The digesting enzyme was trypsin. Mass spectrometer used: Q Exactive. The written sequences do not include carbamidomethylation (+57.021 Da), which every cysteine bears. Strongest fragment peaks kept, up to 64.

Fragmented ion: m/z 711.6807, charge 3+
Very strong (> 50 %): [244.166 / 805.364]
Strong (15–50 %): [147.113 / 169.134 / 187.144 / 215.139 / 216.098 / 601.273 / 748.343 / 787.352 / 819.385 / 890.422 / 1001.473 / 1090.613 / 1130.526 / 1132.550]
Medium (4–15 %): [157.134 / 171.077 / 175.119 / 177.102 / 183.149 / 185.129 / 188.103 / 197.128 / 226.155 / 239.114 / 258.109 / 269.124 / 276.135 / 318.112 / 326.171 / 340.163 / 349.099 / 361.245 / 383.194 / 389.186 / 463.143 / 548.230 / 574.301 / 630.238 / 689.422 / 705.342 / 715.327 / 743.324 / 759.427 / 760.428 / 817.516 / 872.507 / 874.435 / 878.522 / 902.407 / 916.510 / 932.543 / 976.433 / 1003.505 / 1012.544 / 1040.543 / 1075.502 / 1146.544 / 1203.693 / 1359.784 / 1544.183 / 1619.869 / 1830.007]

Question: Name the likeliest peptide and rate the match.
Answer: THTFNFGPVELANMCGIPK - 99%

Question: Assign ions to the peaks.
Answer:
147.113: y1
157.134: int(LA-CO)
169.134: int(PV-CO)
185.129: int(LA)
197.128: int(PV)
226.155: y2-H2O
239.114: b2
244.166: y2
326.171: int(PVE)
340.163: b3
349.099: int(MCG)
383.194: int(GPVE)
463.143: int(NMCG)
574.301: y5
601.273: b5
705.342: y6
748.343: b6
787.352: b7-H2O
805.364: b7
819.385: y7
890.422: y8
1003.505: y9
1130.526: b10
1132.550: y10
Another precursor seems to contribute: NTAIEQLKNPIMEGVLSADKNTITIK (4+, m/z 711.14): b2 216.098, y3 361.245, y6 689.422, y7 817.516, y8 932.543, b9 1012.544, y10 1090.613, y11 1203.693, y13 1359.784, y15 1619.869, y17 1830.007